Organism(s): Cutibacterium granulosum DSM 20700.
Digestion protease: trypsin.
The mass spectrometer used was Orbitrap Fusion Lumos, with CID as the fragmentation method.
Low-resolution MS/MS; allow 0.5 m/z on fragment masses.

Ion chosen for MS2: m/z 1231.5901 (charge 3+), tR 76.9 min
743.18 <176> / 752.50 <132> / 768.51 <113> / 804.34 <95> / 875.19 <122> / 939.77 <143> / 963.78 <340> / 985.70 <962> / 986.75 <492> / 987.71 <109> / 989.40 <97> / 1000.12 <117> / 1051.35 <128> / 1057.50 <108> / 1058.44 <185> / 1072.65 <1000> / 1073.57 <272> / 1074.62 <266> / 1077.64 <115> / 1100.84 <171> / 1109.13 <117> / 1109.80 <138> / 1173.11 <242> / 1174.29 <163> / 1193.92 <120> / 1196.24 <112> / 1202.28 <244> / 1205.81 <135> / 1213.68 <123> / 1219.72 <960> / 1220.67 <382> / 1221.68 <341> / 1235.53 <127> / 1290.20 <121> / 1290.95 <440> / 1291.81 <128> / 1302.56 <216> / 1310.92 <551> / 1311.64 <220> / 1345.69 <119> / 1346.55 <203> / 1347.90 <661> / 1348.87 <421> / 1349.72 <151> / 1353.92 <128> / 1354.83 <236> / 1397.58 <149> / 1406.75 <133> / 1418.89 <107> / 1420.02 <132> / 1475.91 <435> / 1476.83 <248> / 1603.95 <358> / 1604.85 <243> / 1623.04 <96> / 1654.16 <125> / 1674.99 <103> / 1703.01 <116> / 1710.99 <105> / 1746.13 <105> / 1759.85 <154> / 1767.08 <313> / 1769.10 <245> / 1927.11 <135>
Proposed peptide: DDFFPQADM[+15.9949]IAGHSVGEIAAGAGAGAFSPEAAMVLVR at M+1, medium
Identified fragments: 985.70 (y9) | 986.75 (y9 13C) | 1072.65 (y10 or y23²⁺) | 1109.13 (b22²⁺) | 1173.11 (b24²⁺) | 1219.72 (y11) | 1220.67 (y11 13C) | 1290.95 (y12) | 1291.81 (y12 13C) | 1310.92 (b27²⁺) | 1347.90 (y13) | 1348.87 (y13 13C) | 1418.89 (y14) | 1475.91 (y15) | 1476.83 (y15 13C) | 1603.95 (y17) | 1604.85 (y17 13C) | 1674.99 (y18) | 1746.13 (y19)